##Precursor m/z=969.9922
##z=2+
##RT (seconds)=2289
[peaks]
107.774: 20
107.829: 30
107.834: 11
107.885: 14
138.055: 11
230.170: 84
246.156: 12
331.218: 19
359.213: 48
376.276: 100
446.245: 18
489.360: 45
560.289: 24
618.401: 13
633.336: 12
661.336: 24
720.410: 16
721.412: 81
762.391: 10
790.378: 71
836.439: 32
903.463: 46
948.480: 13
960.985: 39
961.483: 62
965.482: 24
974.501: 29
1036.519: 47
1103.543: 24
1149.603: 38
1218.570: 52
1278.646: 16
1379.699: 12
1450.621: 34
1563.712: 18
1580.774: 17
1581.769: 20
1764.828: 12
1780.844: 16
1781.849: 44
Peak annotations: 376.28 [y1] | 489.36 [y2] | 618.40 [y3] | 721.41 [y4] | 836.44 [y5] | 965.48 [y6] | 1036.52 [y7] | 1149.60 [y8] | 1278.65 [y9] | 1379.70 [y10] | 1580.77 [y12] | 359.21 [b1] | 446.25 [b2] | 560.29 [b3] | 661.34 [b4] | 790.38 [b5] | 903.46 [b6] | 974.50 [b7] | 1103.54 [b8] | 1218.57 [b9] | 1450.62 [b11] | 1563.71 [b12] | 331.22 [a1] | 960.99 [precursor-18^2] | 961.48 [precursor-17^2] | 230.17 [intact tag] | 1581.77 [y12 iso1]
Top hit: (+229.16)-ESNTELAEDCEIK(+229.16) - 0.99
Formula: C75[13C]8H137N17[15N]2O31S
Matched intensity: 82%
Source protein: Kininogen-1 (Kng1, O08677)
Location: 330-342
Measured neutral mass: 1937.970 Da
Order taken from the database: none

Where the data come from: Material from Mus musculus was analysed. Plasma from pre-diabetic NOD mice (a type 1 diabetes model) was profiled as whole depleted plasma and as plasma-derived extracellular vesicle fractions. The aim was to test whether parallel analysis increases proteome depth and helps find tissue-enriched proteins. Sample conditions: strain: NOD; fraction: HiRIEF fraction 02. Proteolysis: trypsin. Acquisition details: instrument Q Exactive HF, fragmentation HCD.